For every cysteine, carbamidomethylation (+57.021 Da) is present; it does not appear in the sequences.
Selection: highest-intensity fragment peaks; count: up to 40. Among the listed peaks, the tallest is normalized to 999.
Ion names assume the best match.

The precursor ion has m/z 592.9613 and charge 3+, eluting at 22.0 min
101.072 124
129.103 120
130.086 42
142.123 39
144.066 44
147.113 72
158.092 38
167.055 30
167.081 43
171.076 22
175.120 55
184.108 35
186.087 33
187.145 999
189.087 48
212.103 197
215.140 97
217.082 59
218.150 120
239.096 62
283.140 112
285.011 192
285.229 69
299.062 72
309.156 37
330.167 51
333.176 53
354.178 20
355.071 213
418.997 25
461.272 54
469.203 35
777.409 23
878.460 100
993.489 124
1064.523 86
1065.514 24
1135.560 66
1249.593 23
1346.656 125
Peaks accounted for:
- immonium Q, 101.07
- y1-H2O, 129.10
- y1-NH3, 130.09
- y1, 147.11
- int. NA-CO, 158.09
- int. TS-H2O, 171.08
- int. PN-CO, 184.11
- int. NA, 186.09
- a2, 187.15
- int. TS, 189.09
- int. PN, 212.10
- b2, 215.14
- int. DT, 217.08
- y2, 218.15
- int. PNA, 283.14
- b3, 330.17
- y3, 333.18
- int. PNAA, 354.18
- y4, 461.27
- int. PNAAD, 469.20
- y7, 777.41
- y8, 878.46
- y9, 993.49
- y10, 1064.52
- y11, 1135.56
- y12, 1249.59
- y13, 1346.66
Possible sequences:
1. TLDTPNAADTSTQKDAK	0.99
Mods: none
Chemical formula: C72H121N21O31
Monoisotopic mass: 1775.8537 Da
Error: +4.7 ppm
Explained intensity: 76%
Bond coverage: 13 of 16
Protein: Lon protease (lon, A0AA87NS96)
Protein positions: 14-30
Precursor neutral mass: 1775.862 Da
Stretches of unproven order: T1-L2, S11-Q13

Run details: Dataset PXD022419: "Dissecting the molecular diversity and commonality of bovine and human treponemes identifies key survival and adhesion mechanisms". Proteins were cut into peptides with trypsin. The measurements were made on Q Exactive.